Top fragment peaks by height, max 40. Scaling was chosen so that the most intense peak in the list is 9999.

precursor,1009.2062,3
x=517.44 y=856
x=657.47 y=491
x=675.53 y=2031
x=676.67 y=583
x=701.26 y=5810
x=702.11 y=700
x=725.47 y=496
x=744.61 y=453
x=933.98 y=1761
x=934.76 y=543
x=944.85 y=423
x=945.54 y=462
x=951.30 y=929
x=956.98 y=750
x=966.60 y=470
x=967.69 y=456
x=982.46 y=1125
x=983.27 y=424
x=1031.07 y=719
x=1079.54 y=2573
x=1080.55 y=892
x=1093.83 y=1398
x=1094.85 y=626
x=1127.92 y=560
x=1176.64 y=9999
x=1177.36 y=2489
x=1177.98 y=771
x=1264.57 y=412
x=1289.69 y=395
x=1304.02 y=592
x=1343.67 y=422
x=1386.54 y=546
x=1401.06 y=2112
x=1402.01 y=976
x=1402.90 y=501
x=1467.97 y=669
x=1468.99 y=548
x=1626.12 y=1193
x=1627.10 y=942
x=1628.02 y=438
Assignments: 1093.83 y10 | 1304.02 y12 +PL | 1401.06 y13 +P | 701.26 y13^2+ | 933.98 y18^2+ | 982.46 y19^2+ +P | 1079.54 y21^2+ +PP | 1127.92 y22^2+ +P | 675.53 b7 | 966.60 b10 +PPP | 1626.12 b17 | 1343.67 b27^2+ | 657.47 b7-18 | 676.67 b7 M+1 | 1094.85 y10 M+1 | 1402.01 y13 M+1 | 1627.10 b17 M+1
Peptide call: SAPPPPQPPPPPPPPSSPPLPSTEPQLPPK [90%]
Formula: C142H217N33O40 | Precursor mass error: +0.2 ppm | Explained intensity: 49% | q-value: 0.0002 | Observed mass: 3024.597 Da | Order taken from the database: S1-Q7, P13-S17, P19-L20, P21-L27, P28-K30

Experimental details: Taxonomy: Selaginella moellendorffii. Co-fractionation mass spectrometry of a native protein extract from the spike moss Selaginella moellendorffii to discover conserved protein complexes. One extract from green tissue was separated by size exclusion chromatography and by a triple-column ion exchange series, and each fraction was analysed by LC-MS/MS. Recorded for this sample: run type: fraction series; material: green tissue; extract: native protein extract, size exclusion chromatography; fraction: SEC fraction 05. The sample was digested using trypsin. The mass spectrometer was Orbitrap Fusion Lumos. Expect fragment mass errors of up to 0.5 m/z.